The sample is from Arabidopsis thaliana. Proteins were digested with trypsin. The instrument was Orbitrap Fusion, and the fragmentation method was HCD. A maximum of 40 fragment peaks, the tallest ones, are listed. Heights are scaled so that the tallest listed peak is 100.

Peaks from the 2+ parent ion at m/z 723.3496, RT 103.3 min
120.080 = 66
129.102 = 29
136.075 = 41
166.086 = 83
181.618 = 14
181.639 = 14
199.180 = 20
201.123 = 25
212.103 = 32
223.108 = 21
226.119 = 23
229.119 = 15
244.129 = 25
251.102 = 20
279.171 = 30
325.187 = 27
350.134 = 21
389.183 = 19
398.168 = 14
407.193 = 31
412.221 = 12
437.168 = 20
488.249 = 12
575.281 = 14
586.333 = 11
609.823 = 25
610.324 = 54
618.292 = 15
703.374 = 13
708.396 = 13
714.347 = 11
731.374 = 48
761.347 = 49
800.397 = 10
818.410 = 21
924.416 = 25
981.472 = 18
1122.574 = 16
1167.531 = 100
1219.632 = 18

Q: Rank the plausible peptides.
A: {"DKYPNISYADLF": "very strong"}

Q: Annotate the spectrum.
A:
- b10, 1167.531
- y1, 166.086
- imm F, 120.080
- b6, 731.374
- imm Y, 136.075
- internal-PN, 212.103
- b3, 407.193
- y2, 279.171
- internal-PNI, 325.187
- internal-IS, 201.123
- b2, 244.129
- b2-H2O, 226.119
- b7, 818.410
- internal-YAD, 350.134
- internal-SY-CO, 223.108
- internal-SY, 251.102
- internal-SYAD, 437.168
- b3-H2O, 389.183
- b8, 981.472
- b5, 618.292
- internal-DL, 229.119
- internal-PNISY, 575.281
- a6, 703.374
- internal-YPNI, 488.249
- internal-PNIS, 412.221
- precursor-H2O 2+, 714.347
- b7-H2O, 800.397

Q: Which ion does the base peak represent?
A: The peak at m/z 1167.531 is b10: the first 10 residues (DKYPNISYAD), charge 1+.

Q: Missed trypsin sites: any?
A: After K2; 1 in total.

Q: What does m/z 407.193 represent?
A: At m/z 407.193: b3, corresponding to the first 3 residues (DKY), charge 1+.

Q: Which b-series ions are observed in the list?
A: b2, b3, b5, b6, b7, b8 and b10.